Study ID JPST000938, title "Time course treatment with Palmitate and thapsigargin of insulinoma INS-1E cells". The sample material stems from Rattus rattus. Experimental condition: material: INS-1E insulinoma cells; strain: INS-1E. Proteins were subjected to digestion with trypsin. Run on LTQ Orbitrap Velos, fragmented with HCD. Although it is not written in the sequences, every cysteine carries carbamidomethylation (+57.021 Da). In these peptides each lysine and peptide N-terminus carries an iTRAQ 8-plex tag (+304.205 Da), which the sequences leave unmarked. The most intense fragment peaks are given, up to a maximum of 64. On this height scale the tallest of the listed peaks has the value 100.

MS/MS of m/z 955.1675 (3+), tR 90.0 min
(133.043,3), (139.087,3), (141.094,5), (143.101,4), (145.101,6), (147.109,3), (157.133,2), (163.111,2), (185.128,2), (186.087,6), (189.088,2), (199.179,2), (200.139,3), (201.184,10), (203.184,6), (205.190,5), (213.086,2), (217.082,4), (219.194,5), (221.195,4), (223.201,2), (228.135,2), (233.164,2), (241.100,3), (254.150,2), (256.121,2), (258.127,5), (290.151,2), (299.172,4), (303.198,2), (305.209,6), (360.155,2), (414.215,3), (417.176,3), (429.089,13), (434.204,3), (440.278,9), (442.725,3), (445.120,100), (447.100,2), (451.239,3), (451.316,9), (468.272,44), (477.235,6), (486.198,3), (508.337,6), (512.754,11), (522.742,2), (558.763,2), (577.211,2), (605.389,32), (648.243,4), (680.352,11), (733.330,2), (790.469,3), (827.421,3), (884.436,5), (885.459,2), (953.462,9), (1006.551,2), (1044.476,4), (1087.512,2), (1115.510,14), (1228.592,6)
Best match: YPDFGCALLANLFASEGQPGK (confident)
Chemical formula: C116[13C]14H199N31[15N]2O37S
Precursor error: -1.0 ppm
Matched intensity: 40%
Bonds covered: 12 of 20
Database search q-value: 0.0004
Neutral mass: 2862.481 Da
Residues whose order the peaks leave open: P2-D3, L9-A14, S15-E16, G17-Q18
Marked peaks:
mz,ion
133.043,immonium C(cam)
299.172,internal LAN
303.198,y3++
305.209,intact tag
360.155,internal PDF
417.176,internal PDFG
440.278,a1
451.316,y1
468.272,b1
508.337,y2
577.211,internal PDFGC
605.389,y3
648.243,internal PDFGCA
680.352,b3
790.469,y5
827.421,b4
884.436,b5
1006.551,y7
1044.476,b6
1087.512,a7
1115.510,b7
1228.592,b8